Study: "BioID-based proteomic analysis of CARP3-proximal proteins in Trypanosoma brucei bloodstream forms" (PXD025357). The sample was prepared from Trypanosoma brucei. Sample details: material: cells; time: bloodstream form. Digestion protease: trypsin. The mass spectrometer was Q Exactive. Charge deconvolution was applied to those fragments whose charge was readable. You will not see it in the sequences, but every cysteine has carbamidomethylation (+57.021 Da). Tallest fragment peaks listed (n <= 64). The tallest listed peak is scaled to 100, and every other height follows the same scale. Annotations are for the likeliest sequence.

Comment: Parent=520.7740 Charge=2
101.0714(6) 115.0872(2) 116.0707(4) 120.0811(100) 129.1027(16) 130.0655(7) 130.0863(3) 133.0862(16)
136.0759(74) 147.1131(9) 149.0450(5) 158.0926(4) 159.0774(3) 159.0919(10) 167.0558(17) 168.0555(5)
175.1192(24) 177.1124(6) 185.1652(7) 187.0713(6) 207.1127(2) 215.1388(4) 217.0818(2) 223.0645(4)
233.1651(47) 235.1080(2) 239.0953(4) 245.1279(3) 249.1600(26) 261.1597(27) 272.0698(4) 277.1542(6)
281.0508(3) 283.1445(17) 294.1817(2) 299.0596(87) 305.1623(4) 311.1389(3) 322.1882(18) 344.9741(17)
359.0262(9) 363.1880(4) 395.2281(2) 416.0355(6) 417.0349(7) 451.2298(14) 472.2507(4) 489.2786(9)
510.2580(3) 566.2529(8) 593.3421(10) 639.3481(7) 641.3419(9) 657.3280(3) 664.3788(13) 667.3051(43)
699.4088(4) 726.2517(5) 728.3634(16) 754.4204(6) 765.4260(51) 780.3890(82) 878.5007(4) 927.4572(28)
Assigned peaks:
175.1192,y1 +R
322.1882,y2 +F
451.2298,y3 +E
566.2529,y4 +D
667.3051,y5 +T
780.3890,y6 +I
927.4572,y7 +F
261.1597,b2 +IF
158.0926,y1-17
305.1623,y2-17
233.1651,a2
215.1388,IT internal
217.0818,TD internal
120.0811,Imm-F
Peptide: IFITDEFR
Posterior probability: 0.99
Elemental formula: C49H73N11O14; Monoisotopic mass: 1039.5338 Da; Precursor mass error: -0.4 ppm; Backbone bonds with an ion: 7 of 7; Source protein: Lipophosphoglycan biosynthetic protein, putative (Tb03.28C22.1060, Q57W94); Protein's organism: Trypanosoma brucei; Observed mass: 1039.533 Da